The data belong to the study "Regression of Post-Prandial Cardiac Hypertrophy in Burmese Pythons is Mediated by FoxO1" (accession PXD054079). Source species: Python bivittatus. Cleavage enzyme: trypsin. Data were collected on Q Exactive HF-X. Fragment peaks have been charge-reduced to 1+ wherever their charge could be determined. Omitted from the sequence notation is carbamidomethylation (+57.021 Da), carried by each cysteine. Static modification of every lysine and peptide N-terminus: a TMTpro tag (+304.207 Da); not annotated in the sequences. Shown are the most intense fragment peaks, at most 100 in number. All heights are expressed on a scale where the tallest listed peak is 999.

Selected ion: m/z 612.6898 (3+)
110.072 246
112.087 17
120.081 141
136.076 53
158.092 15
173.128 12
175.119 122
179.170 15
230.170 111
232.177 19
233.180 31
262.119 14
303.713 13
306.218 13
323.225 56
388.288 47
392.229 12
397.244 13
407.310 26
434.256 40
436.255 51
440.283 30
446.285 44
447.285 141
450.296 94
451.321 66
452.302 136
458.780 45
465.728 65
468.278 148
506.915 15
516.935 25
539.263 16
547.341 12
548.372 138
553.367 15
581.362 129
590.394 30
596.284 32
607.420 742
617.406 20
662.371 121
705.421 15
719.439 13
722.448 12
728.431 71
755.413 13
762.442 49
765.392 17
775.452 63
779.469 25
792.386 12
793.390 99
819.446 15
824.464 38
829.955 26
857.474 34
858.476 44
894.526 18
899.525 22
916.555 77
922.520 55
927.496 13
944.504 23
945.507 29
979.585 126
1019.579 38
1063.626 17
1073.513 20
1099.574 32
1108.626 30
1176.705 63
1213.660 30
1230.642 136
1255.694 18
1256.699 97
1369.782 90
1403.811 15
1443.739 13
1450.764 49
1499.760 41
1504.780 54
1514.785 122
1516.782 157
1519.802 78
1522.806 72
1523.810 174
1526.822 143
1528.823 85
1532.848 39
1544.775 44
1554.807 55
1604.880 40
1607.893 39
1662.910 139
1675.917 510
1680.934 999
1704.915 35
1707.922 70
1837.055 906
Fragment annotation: imm. R-NH3 (112.087), imm. F (120.081), imm. Y (136.076), y1-NH3 (158.092), y1 (175.119), a1 (440.283), b1 (468.278), a2 (553.367), b2 (581.362), y2-NH3 (590.394), y2 (607.420), y3-NH3 (705.421), y3 (722.448), b3 (728.431), y4-NH3 (762.442), y4 (779.469), b4 (857.474), b5 (944.504), y6 (979.585), y7 (1108.626), y8 (1255.694)
Sequence: YIFESLGN[Deamidated]KR
P(correct): 99%
Calculated mass: 1835.0438 Da
Precursor error: +2.0 ppm
Bonds covered: 9 of 9
Species: Python bivittatus
Order not shown by the fragments: none